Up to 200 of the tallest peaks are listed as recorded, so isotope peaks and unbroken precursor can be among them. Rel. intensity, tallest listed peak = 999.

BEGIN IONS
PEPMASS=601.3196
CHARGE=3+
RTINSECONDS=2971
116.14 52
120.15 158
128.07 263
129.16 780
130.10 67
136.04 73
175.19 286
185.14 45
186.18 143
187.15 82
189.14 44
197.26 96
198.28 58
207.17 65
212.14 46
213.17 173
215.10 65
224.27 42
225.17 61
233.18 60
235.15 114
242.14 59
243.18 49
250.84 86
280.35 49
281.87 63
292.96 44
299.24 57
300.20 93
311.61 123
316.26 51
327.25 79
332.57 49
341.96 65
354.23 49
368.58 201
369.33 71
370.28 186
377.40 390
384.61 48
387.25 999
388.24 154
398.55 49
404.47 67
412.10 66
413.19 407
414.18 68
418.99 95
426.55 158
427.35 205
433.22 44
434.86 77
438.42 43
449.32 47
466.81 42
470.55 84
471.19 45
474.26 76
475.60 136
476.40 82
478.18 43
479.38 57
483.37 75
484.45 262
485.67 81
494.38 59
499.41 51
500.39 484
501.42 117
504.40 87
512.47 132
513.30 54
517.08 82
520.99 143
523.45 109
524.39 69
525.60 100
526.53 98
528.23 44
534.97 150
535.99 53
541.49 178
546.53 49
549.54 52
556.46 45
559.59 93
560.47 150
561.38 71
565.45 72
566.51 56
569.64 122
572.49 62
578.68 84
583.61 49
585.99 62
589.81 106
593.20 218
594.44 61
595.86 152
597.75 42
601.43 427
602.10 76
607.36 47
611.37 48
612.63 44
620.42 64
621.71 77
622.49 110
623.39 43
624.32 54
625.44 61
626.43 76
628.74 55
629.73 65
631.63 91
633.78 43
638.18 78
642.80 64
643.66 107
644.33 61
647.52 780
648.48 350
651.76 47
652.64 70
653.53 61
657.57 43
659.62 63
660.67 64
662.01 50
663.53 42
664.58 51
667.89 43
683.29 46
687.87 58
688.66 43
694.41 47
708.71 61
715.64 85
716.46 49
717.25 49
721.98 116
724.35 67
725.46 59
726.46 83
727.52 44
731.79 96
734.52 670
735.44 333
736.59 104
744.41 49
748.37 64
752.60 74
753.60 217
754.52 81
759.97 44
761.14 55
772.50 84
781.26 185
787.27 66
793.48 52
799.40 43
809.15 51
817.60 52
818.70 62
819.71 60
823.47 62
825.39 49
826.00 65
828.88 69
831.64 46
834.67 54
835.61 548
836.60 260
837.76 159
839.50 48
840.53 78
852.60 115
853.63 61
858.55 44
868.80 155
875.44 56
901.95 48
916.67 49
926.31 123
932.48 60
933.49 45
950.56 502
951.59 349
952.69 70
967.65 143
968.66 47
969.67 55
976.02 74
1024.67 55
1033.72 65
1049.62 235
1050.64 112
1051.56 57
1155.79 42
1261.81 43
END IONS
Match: KLGKNPDVDTSFLPDR
Probability correct: 0.99
Monoisotopic mass: 1800.9370 Da | Cleavages seen: 12 of 15 | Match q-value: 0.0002 | Source protein: Protein FAM50A (FAM50A, Q14320) | Protein positions: 155-170 | Taxon: Homo sapiens | Precursor neutral mass: 1800.937 Da | Residues the ladder does not order: K1-L2, P6-D7, P14-D15
Annotation: 120.15 imm(F); 175.19 y1; 250.84 y4^2; 299.24 b3; 370.28 y3-17; 377.40 b7^2; 387.25 y3; 388.24 y3 13C; 427.35 b4; 484.45 b9^2; 500.39 y4; 501.42 y4 13C; 523.45 b5-18; 525.60 y9^2; 534.97 b10^2; 541.49 b5; 578.68 b11^2; 631.63 y11^2; 647.52 y5; 648.48 y5 13C; 734.52 y6; 735.44 y6 13C; 753.60 b7; 754.52 b7 13C; 781.26 y14^2; 835.61 y7; 836.60 y7 13C; 852.60 b8; 853.63 b8 13C; 950.56 y8; 951.59 y8 13C; 967.65 b9; 968.66 b9 13C; 1049.62 y9; 1050.64 y9 13C; 1155.79 b11

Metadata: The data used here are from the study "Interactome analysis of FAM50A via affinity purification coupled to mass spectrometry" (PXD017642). organism=Homo sapiens. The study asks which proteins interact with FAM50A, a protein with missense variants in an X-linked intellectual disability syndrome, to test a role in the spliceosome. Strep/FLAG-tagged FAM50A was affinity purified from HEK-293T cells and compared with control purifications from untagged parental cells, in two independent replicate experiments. The sample: strain: HEK-293T/17; material: cells, whole-cell extract; extract: streptavidin affinity purification, on-bead tryptic digest. Proteins were digested with trypsin. The peptide ions were fragmented by HCD; the mass spectrometer was Orbitrap Fusion. Low-resolution MS/MS; allow 0.5 m/z on fragment masses.